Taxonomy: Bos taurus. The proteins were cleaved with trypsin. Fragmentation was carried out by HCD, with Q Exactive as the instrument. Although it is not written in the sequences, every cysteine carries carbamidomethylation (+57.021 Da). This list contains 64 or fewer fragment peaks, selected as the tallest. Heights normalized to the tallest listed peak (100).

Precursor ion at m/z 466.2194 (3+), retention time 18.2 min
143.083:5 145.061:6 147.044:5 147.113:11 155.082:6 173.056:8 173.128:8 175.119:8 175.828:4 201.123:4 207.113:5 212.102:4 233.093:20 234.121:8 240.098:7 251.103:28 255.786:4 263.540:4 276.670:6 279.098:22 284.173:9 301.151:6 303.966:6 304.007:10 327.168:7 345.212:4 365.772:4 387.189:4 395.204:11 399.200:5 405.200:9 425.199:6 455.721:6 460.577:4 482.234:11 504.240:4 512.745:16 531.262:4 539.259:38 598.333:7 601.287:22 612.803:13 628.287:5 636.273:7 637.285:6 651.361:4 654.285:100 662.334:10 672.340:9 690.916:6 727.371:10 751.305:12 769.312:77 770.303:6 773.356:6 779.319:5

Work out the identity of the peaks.
601.29 is y5 | 512.75 is y9^2+ | 612.80 is y11^2+ | 147.11 is y1 | 672.34 is y6 | 405.20 is y7^2+ | 173.06 is b2 | 145.06 is a2 | 455.72 is y8^2+ | 301.15 is y5^2+ | 504.24 is y4

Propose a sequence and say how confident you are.
GDSLNTHAPDNQK (very strong, 99%)

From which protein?
non-specific serine/threonine protein kinase (VRK2, F1N6T1), residues 329 to 341.

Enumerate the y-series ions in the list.
y1, y4, y5, y6, y7, y8, y9 and y11.